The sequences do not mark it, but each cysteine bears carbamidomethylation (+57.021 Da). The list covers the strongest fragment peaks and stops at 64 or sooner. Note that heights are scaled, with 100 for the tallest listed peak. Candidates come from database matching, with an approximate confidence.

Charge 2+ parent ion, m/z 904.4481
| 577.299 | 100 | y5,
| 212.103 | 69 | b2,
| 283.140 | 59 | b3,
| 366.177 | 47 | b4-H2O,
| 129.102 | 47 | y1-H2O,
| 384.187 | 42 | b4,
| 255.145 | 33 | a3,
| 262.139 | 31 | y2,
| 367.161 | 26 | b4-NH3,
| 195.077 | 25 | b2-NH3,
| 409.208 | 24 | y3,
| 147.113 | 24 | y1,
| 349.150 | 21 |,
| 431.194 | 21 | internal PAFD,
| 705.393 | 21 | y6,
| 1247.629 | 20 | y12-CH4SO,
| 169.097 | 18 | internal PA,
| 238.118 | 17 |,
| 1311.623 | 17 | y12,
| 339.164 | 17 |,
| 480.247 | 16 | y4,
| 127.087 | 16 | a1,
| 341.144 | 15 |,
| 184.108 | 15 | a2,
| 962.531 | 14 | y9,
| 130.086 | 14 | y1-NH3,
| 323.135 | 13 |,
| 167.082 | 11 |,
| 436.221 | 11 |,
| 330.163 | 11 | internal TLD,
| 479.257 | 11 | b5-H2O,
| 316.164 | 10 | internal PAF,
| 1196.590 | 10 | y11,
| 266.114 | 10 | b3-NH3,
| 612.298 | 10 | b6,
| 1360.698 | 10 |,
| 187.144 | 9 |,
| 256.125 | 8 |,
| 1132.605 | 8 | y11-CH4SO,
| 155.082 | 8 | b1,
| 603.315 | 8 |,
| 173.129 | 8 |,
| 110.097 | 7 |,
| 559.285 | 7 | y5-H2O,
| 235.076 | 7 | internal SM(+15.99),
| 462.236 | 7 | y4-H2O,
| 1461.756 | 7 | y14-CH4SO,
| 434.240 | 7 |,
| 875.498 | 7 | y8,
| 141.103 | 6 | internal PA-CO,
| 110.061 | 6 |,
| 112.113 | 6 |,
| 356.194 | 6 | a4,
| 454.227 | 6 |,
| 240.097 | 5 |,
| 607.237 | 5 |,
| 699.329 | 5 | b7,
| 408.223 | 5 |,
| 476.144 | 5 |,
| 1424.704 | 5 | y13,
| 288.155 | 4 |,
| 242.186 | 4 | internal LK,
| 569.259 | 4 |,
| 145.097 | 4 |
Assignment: (+26.02)-QGATLDSM(+15.99)SGLKPAFDK (0.90)
Monoisotopic mass: 1806.8822 Da
Mass error: -0.3 ppm
Explained intensity: 80%
Bond coverage: 15 of 16
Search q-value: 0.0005
Protein: Acetyl-CoA acetyltransferase (phaA, P14611)
Position in protein: 222-238
Species: Cupriavidus necator
Measured neutral mass: 1806.882 Da
Order taken from the database: G10-L11

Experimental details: Sampled organism(s): Cupriavidus necator H16. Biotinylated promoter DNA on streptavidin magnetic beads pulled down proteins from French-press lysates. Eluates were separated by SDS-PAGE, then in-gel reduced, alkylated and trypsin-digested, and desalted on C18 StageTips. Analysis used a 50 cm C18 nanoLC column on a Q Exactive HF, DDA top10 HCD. Sample details: strain: Re2058/pCB113 (derived from H16); material: promoter pull-down eluate from crude protein extract; medium: mineral salts medium with canola oil and urea; treatment: promoter DNA pull-down. The proteins were cleaved with trypsin. Measured on Q Exactive HF. Note that fragments of known charge are reported as if singly charged.